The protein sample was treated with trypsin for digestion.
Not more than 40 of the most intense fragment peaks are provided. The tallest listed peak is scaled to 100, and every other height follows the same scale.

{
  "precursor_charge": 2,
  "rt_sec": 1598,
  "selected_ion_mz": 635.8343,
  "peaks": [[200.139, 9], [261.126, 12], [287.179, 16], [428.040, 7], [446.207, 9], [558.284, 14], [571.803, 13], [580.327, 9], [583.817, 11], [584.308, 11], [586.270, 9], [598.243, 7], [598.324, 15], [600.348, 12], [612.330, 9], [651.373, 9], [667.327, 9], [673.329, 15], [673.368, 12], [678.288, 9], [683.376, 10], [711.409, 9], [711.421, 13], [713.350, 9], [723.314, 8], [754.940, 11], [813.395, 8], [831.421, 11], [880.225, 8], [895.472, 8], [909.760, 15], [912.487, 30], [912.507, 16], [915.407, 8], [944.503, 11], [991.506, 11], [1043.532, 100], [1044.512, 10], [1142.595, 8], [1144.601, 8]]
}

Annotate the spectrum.
598.32 → y6
711.41 → y7 +L
912.49 → y9 +SN
1043.53 → y10 +M
1142.60 → y11 +V
571.80 → y11++
446.21 → b4
673.33 → b6 +NL
580.33 → y6-H2O
895.47 → y9-NH3
813.40 → b8-H2O
200.14 → a2

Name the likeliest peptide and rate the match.
[+57.0215]-AVMSNLSAHGVK
Reliability: 90%
Runners-up: none in contention